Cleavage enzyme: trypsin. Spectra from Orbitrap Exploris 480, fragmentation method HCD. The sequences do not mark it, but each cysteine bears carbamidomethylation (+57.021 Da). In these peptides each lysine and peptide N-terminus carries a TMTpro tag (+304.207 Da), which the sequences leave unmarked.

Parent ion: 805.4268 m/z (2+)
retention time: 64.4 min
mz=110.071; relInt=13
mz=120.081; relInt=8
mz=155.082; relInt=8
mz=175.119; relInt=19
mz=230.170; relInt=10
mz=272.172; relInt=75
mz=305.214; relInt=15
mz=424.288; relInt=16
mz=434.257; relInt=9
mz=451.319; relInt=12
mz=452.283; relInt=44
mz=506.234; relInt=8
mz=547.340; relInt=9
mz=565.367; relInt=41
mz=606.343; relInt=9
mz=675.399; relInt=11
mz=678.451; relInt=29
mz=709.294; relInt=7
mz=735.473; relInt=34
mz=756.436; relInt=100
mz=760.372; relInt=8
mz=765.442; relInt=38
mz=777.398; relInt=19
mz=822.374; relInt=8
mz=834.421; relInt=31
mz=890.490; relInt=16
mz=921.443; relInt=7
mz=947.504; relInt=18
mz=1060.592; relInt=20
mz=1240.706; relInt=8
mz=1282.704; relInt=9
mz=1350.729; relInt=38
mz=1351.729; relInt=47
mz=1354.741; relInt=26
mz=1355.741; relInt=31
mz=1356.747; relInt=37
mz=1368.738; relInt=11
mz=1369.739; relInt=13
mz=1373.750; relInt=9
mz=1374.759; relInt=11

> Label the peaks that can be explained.
m/z 756.436: p-H3PO4++
m/z 272.172: y2
m/z 452.283: b1
m/z 565.367: b2
m/z 735.473: b4
m/z 834.421: y9-H3PO4
m/z 678.451: b3
m/z 1060.592: y11-H3PO4
m/z 175.119: y1
m/z 777.398: y8-H3PO4
m/z 947.504: y10-H3PO4
m/z 424.288: a1
m/z 305.214: cleaved tag
m/z 1240.706: b10-H3PO4
m/z 120.081: imm F
m/z 155.082: internal GP

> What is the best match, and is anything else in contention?
FLLGPPQGGS(ph)PR - near certain, 99%

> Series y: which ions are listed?
y1 and y2.

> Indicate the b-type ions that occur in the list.
b1, b2, b3 and b4.

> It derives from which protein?
Structure-specific endonuclease subunit SLX4 (SLX4, Q8IY92), residues 1035 to 1046.